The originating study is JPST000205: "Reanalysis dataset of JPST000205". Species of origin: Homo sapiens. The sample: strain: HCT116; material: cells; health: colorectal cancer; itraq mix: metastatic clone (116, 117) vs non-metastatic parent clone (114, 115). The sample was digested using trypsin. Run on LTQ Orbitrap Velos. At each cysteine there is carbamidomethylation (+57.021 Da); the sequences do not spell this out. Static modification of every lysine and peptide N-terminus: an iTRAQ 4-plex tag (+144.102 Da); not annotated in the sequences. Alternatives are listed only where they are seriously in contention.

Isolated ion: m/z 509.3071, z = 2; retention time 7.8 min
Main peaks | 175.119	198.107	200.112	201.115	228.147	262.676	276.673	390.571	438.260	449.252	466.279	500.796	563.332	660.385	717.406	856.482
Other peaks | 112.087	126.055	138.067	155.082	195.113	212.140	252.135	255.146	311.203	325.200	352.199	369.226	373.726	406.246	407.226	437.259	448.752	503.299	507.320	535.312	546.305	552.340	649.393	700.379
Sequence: RGPPPPPR 99%
Modifications: only the fixed ones; Precursor error: -0.5 ppm; Matched intensity: 63%; Measured neutral mass: 1016.600 Da
Peaks accounted for: 112.087 imm(R-NH3), 155.082 int. GP, 175.119 y1, 195.113 int. PP, 252.135 int. GPP, 255.146 y2-NH3, 276.673 b4²⁺, 325.200 b5²⁺, 352.199 y3-NH3, 369.226 y3, 373.726 b6²⁺, 438.260 b3-NH3, 449.252 y4-NH3, 466.279 y4, 500.796 p-NH3²⁺, 535.312 b4-NH3, 546.305 y5-NH3, 552.340 b4, 563.332 y5, 649.393 b5, 660.385 y6, 700.379 y7-NH3, 717.406 y7